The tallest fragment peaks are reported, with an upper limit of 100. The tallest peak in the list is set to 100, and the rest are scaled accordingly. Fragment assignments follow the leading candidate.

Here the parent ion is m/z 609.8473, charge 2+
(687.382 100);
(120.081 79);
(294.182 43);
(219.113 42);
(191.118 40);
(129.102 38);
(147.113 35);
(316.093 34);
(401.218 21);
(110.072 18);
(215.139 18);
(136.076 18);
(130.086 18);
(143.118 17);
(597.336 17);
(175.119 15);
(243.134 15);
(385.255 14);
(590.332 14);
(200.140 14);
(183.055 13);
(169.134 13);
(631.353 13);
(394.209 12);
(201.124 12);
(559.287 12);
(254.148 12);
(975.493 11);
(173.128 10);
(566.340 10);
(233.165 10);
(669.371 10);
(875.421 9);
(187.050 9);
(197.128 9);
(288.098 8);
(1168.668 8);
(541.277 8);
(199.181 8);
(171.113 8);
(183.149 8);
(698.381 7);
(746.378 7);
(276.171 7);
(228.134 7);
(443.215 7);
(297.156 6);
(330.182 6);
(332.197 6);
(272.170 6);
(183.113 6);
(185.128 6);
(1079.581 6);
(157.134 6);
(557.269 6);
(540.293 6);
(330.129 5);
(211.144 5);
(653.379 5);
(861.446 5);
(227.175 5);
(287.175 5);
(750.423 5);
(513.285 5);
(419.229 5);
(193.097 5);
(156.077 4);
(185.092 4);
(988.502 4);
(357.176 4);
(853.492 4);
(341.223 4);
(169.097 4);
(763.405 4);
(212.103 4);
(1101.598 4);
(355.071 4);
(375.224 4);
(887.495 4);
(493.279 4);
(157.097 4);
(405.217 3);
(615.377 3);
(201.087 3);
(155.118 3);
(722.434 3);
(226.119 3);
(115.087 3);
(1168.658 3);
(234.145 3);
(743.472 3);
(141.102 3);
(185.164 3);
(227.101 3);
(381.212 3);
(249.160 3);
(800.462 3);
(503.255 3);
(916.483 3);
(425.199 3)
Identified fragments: 687.382 (y6) | 120.081 (imm. F) | 294.182 (y2) | 219.113 (b2) | 191.118 (a2) | 129.102 (y1-H2O) | 147.113 (y1) | 401.218 (b4-H2O) | 130.086 (y1-NH3) | 590.332 (y5) | 394.209 (internal PPAQ) | 541.277 (internal PPAQF) | 276.171 (y2-H2O) | 297.156 (internal PAQ) | 332.197 (b3) | 419.229 (b4) | 887.495 (y8) | 493.279 (y4) | 405.217 (y3-NH3) | 800.462 (y7)
Peptide candidates:
- AFLSIPPAQFK [very strong, 99%]
PTMs: none; Molecular formula: C60H91N13O14; Bonds covered: 8 of 10; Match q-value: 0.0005; Neutral mass: 1217.680 Da; Stretches of unproven order: A1-F2, A8-Q9

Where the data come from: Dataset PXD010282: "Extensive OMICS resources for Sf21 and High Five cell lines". Species listed for the study: Spodoptera frugiperda and Trichoplusia ni. The sample: strain: Sf21; material: cells; extract: tryptic peptides, high pH reversed-phase prefractionated; method: MaxQuant Andromeda peak list, HCD FTMS. Protease for the digest: trypsin. The peak lists were processed by MaxQuant, which moves fragments of known charge to their 1+ m/z.